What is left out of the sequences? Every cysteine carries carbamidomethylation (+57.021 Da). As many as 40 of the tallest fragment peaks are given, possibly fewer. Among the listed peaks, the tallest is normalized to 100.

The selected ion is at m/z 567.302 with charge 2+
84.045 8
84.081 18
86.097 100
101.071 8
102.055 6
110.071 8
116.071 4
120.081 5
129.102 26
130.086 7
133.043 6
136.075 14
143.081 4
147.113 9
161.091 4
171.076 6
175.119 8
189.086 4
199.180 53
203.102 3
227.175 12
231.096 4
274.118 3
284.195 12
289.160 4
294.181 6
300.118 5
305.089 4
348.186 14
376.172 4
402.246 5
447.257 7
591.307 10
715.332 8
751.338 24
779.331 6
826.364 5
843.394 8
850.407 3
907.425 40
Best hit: IIGVCGSVGSGK
Match confidence: 0.99
Calculated mass: 1132.5910 Da
Matched intensity: 72%
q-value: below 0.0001
Protein: ATP-binding cassette sub-family C member 5 (MEDL_24321, A0A8S3RPR9)
Location: 1824-1835
Stretches of unproven order: G6-S7, G9-G11
Assigned peaks: {"86.097": "imm(L/I)", "199.180": "a2", "907.425": "y10", "129.102": "y1-H2O", "751.338": "y8", "84.081": "imm(K-NH3)", "348.186": "y4", "227.175": "b2", "284.195": "b3", "591.307": "y7", "147.113": "y1", "130.086": "y1-NH3", "447.257": "y5", "133.043": "imm(C(cam))", "376.172": "y8^2", "305.089": "int. CGS", "850.407": "y9"}

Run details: Species: Mytilus edulis. The sample: material: digestive gland mitochondria; extract: phosphoprotein enrichment; treatment: hypoxia-reoxygenation (10 min anoxia, 15 min reoxygenation). The proteins were cleaved with trypsin. The instrument in this experiment was Q Exactive.